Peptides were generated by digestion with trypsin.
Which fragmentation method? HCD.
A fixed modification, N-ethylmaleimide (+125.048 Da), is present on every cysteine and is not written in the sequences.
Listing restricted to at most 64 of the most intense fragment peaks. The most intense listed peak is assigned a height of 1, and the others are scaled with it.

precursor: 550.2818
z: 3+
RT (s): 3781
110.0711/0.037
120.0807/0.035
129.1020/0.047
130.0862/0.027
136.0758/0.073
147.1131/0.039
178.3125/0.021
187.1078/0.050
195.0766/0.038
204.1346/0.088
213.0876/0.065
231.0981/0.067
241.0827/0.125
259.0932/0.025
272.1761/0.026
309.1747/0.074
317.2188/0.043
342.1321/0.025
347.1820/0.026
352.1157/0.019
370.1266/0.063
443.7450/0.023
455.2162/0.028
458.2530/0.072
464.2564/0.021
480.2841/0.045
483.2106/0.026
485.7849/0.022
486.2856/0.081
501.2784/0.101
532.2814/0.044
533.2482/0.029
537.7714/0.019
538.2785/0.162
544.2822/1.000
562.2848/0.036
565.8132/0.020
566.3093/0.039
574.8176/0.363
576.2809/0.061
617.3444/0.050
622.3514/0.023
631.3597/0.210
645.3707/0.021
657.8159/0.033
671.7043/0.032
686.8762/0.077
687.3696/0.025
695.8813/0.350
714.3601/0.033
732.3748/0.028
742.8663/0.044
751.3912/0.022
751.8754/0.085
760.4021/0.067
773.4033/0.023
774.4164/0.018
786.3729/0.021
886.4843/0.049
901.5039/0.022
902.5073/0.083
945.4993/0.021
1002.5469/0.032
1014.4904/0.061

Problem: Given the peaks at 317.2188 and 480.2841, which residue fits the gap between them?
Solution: The residue mass of tyrosine (Y) is 163.0633, which matches the gap of 163.0653.

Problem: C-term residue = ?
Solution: It is lysine (K).

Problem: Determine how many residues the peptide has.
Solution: The peptide is 13 residues long.

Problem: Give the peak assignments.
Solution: 110.0711 = immonium H; 120.0807 = immonium F; 129.1020 = y1-H2O; 130.0862 = y1-NH3; 136.0758 = immonium Y; 147.1131 = y1; 187.1078 = y2-NH3; 204.1346 = y2; 231.0981 = a2; 241.0827 = b2-H2O; 259.0932 = b2; 309.1747 = y5²⁺; 317.2188 = y3; 370.1266 = b3-H2O; 464.2564 = y11³⁺; 480.2841 = y4; 483.2106 = b4-H2O; 501.2784 = y8²⁺; 544.2822 = p-H2O³⁺; 565.8132 = y9-H2O²⁺; 566.3093 = y9-NH3²⁺; 574.8176 = y9²⁺; 576.2809 = b9-H2O²⁺; 617.3444 = y5; 622.3514 = y10-H2O²⁺; 631.3597 = y10²⁺; 657.8159 = b10-H2O²⁺; 686.8762 = y11-H2O²⁺; 687.3696 = y11-NH3²⁺; 695.8813 = y11²⁺; 714.3601 = y6-H2O; 732.3748 = y6; 742.8663 = b12-H2O²⁺; 751.3912 = y12-H2O²⁺; 751.8754 = b12²⁺; 760.4021 = y12²⁺; 786.3729 = b6-H2O; 1014.4904 = b8-H2O

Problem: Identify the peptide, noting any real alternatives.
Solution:
1. EEEIFRIDHYLGK | 99%